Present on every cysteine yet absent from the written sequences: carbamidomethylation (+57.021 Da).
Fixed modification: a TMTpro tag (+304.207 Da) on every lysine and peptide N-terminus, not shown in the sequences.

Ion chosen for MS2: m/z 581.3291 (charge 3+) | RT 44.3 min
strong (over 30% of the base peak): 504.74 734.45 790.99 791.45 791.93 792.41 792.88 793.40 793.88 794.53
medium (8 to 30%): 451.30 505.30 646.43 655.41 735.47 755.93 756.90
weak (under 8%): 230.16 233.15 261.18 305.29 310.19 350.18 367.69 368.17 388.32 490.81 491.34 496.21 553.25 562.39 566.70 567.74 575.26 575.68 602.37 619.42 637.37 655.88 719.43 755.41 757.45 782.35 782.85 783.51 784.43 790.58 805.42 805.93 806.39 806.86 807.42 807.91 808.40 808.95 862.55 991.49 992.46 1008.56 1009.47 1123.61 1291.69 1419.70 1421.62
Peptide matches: {"GTRPYEPGEK": 0.90}
Calculated mass: 1740.9656 Da
Matched intensity: 18%
Protein: Htaa domain-containing protein (KY5_2268c, A0A291Q6Z4)
Neutral mass: 1740.965 Da
Stretches of unproven order: G1-R3, P4-E6, G8-E9
Explained peaks:
367.69  y4++
451.30  y1
504.74  b6++
602.37  b3-NH3
637.37  y3
646.43  b9++
734.45  y4
735.47  y4 isotope
991.49  b6-NH3
992.46  b6-NH3 isotope
1008.56  b6
1009.47  b6 isotope
1123.61  y7
1291.69  b9

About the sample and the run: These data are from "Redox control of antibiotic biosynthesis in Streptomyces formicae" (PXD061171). Sample organism: Streptomyces formicae. Recorded for this sample: material: whole-cell biomass; medium: SFM agar; time: 5 days growth. The digestion used trypsin. Fragmentation by CID; spectra measured on Orbitrap Eclipse. Fragment tolerance: 0.5 m/z.